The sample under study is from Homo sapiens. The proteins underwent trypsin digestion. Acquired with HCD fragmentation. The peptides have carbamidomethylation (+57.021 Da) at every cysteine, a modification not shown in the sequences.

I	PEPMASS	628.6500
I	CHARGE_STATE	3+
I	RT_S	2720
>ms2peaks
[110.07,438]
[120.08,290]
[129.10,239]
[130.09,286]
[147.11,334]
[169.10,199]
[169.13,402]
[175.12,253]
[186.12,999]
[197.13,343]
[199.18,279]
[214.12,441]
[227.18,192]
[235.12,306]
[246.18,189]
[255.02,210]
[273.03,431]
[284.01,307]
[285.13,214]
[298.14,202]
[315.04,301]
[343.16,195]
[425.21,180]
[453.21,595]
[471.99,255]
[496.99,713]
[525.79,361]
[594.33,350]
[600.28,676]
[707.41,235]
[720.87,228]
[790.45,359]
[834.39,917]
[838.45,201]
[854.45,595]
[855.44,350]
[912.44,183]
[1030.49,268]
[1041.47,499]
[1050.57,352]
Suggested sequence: DSLHFPHPVM[Oxidation]IYANVK
Match probability: 90%
Chemical formula: C87H130N22O23S; Share of listed intensity explained: 65%; Source protein: Calcium-activated chloride channel regulator 2 (CLCA2, Q9UQC9); Protein's organism: Homo sapiens; Observed mass: 1882.928 Da; Order not fixed by the main ion series: D1-H4, P6-H7, P8-V9, Y12-N14
Peak assignments: 186.12 int(NV-CO), 834.39 b7, 600.28 b5, 453.21 b4, 854.45 y7, 214.12 int(NV), 110.07 immonium H, 169.13 int(PV-CO), 525.79 y9^2+, 790.45 y7-CH4SO, 1050.57 y9, 594.33 y5, 197.13 int(PV), 147.11 y1, 235.12 int(PH), 120.08 immonium F, 130.09 y1-NH3, 129.10 y1-H2O, 707.41 y6, 285.13 int(HF), 298.14 b3-H2O, 246.18 y2, 425.21 a4